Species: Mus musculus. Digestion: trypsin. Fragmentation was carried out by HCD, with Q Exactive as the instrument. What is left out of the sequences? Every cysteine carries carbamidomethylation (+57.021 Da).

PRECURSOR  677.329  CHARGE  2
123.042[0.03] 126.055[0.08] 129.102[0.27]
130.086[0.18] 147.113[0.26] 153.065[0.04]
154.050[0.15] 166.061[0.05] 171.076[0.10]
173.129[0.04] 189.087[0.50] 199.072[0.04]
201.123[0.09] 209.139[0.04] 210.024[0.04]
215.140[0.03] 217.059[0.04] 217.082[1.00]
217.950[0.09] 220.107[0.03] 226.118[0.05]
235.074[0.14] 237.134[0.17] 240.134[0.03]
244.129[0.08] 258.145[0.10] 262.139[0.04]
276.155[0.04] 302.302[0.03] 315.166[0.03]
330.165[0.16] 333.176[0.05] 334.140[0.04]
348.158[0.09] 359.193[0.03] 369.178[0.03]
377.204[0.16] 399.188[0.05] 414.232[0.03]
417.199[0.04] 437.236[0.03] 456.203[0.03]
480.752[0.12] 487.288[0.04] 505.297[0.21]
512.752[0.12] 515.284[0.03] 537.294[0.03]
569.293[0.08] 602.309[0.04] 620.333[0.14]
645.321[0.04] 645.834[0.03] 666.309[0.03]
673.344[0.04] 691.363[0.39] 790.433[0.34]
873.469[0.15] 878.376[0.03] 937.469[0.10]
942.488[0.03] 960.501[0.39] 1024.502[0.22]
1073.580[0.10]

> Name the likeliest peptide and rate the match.
SELSM(+15.99)VADKTEK
Probability: 0.99
Close rivals: none in contention

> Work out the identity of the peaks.
mz,ion
129.10,y1-H2O
130.09,y1-NH3
147.11,y1
173.13,int LS-CO
189.09,a2
199.07,b2-H2O
201.12,int LS
217.08,b2
235.07,int SM(+15.99)
244.13,int DK
258.15,y2-H2O
276.16,y2
315.17,int ADK
330.17,b3
348.16,int LSM(+15.99)
359.19,y3-H2O
377.20,y3
399.19,b4-H2O
414.23,int VADK
417.20,b4
480.75,y9-CH4SO 2+
487.29,y4-H2O
505.30,y4
512.75,y9 2+
537.29,y10-CH4SO 2+
569.29,y10 2+
602.31,y5-H2O
620.33,y5
673.34,y6-H2O
691.36,y6
790.43,y7
873.47,y8-CH4SO
937.47,y8
960.50,y9-CH4SO
1024.50,y9
1073.58,y10-CH4SO

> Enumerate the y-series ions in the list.
y1, y2, y3, y4, y5, y6, y7, y8, y9 and y10.

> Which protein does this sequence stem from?
Major urinary protein 11 (Mup11, P04938), residues 84 to 95 (other genes whose proteins hold it: 16).

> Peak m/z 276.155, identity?
It is y2 at m/z 276.155: the last 2 residues (EK), charge 1+.

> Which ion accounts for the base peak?
m/z 217.082 is due to b2, that is, the first 2 residues (SE), charge 1+.